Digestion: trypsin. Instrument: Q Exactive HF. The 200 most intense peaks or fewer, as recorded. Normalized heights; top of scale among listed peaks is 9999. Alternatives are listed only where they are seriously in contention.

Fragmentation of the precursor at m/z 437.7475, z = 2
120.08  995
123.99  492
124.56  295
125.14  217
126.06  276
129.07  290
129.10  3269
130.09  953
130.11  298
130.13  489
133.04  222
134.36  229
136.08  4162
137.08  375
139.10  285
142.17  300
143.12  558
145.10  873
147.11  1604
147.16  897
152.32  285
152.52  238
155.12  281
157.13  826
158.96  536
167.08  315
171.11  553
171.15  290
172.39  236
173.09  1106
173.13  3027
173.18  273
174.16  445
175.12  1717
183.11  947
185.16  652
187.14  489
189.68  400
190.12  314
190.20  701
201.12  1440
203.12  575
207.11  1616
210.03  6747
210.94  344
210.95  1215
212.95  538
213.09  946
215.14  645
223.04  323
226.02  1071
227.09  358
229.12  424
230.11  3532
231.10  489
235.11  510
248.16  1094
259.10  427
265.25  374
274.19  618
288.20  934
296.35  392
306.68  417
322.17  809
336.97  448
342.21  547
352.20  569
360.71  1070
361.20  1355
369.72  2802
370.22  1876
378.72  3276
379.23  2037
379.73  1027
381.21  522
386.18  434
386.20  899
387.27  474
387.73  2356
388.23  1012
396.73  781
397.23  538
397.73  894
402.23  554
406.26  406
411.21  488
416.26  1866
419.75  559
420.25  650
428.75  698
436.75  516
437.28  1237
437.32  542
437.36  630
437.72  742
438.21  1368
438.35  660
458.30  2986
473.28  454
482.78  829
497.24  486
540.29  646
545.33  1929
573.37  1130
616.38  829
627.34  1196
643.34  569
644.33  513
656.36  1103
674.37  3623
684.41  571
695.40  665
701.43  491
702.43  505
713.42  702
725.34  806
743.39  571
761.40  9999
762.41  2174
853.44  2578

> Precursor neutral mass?
873.480 Da, obtained as 2 × (m/z − 1.00728).

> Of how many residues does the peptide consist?
Residues: 8.

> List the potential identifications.
ISESPLTK
Assignment confidence: 99%
Not ruled out: none found

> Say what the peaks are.
129.10 (y1-H2O), 130.09 (y1-NH3), 130.11 (y1-H2O 13C), 147.11 (y1), 173.13 (a2), 183.11 (b2-H2O), 201.12 (b2), 248.16 (y2), 381.21 (y7++), 458.30 (y4), 545.33 (y5), 656.36 (y6-H2O), 674.37 (y6), 743.39 (y7-H2O), 761.40 (y7), 762.41 (y7 13C)

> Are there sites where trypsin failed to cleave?
Missed sites: 0.

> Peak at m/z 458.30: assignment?
m/z 458.30 = y4; the last 4 residues (PLTK), charge 1+.

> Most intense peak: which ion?
Peak at m/z 761.40, assigned y7: the last 7 residues (SESPLTK), charge 1+.

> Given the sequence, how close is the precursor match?
The theoretical m/z is 437.7477, which gives an error of -0.3 ppm.